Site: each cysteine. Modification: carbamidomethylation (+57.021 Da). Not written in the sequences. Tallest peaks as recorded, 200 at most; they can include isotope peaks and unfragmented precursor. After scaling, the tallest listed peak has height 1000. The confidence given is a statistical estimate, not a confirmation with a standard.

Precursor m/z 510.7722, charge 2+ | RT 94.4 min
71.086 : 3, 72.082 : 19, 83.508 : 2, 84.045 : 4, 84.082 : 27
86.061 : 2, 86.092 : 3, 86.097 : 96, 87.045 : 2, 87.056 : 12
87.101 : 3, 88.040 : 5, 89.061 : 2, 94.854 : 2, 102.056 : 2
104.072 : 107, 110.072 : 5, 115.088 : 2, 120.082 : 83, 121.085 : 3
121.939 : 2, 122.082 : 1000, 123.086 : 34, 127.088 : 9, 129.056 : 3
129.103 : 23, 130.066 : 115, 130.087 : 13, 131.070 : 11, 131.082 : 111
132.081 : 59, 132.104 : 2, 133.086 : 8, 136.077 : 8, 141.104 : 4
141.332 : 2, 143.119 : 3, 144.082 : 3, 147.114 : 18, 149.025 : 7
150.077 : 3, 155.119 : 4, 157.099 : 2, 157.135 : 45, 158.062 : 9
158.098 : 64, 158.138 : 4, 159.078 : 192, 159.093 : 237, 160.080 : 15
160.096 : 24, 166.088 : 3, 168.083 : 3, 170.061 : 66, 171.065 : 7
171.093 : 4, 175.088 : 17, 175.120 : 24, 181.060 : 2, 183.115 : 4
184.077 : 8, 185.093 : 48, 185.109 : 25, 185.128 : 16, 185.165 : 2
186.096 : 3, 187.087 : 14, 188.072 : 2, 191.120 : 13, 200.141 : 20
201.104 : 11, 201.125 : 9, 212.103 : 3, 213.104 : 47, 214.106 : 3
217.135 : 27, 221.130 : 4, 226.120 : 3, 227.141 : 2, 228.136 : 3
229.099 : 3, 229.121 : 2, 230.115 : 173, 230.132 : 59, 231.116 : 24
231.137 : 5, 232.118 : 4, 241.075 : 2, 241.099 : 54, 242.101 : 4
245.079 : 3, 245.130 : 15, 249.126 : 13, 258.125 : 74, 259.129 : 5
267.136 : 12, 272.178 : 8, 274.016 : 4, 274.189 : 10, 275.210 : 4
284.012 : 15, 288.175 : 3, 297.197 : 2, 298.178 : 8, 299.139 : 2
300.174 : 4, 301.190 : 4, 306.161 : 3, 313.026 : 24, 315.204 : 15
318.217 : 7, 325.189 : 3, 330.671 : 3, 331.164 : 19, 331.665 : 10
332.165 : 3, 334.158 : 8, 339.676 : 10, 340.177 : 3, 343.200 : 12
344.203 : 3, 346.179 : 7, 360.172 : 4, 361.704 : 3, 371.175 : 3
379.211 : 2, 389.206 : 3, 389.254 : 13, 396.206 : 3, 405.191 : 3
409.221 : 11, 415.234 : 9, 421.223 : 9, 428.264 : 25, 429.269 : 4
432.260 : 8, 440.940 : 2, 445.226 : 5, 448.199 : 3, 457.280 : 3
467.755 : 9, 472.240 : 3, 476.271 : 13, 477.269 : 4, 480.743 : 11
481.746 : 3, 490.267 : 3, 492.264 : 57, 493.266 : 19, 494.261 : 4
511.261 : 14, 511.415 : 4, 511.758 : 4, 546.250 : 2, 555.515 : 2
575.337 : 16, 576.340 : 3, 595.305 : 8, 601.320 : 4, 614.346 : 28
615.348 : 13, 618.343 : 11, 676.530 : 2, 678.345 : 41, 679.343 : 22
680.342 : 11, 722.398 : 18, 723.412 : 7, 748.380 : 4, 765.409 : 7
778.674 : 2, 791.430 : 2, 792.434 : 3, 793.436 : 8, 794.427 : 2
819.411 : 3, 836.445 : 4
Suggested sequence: SAALWAM(ox)VR
Confidence in the match: 0.99
Lower-ranked matches: none
Modified residues: oxidation on M7
Molecular formula: C45H73N13O12S
Theoretical neutral mass: 1019.5222 Da
Matched intensity: 31%
Bonds covered: 7 of 8
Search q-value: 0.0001
Neutral mass: 1019.530 Da
Ion assignments:
| m/z | ion |
|---|---|
| 159.093 | imm W |
| 159.078 | b2+ |
| 230.115 | b3+ |
| 131.082 | a2+ |
| 86.097 | imm L/I |
| 492.264 | y4+ |
| 678.345 | y5+ |
| 614.346 | y5-CH4SO+ |
| 428.264 | y4-CH4SO+ |
| 175.120 | y1+ |
| 231.116 | b3+ iso1 |
| 160.096 | imm W iso1 |
| 679.343 | y5+ iso1 |
| 72.082 | imm V |
| 493.266 | y4+ iso1 |
| 331.164 | y5-NH3++ |
| 160.080 | b2+ iso1 |
| 315.204 | a4+ |
| 615.348 | y5-CH4SO+ iso1 |
| 343.200 | b4+ |
| 680.342 | y5+ iso2 |
| 331.665 | y5-NH3++ iso1 |
| 339.676 | y5++ |
| 274.189 | y2+ |
| 421.223 | y3+ |
| 232.118 | b3+ iso2 |
| 429.269 | y4-CH4SO+ iso1 |
| 344.203 | b4+ iso1 |
| 325.189 | b4-H2O+ |
| 332.165 | y5-NH3++ iso2 |
| 87.101 | imm L/I iso1 |
| 340.177 | y5++ iso1 |
| 212.103 | b3-H2O+ |
| 791.430 | y6+ |

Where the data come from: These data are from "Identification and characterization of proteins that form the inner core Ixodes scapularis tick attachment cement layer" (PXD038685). Species listed for the study: Ixodes scapularis and Oryctolagus cuniculus. Recorded for this sample: extract: urea protein extract, trypsin digest. Digestion: trypsin. Which instrument? Q Exactive HF.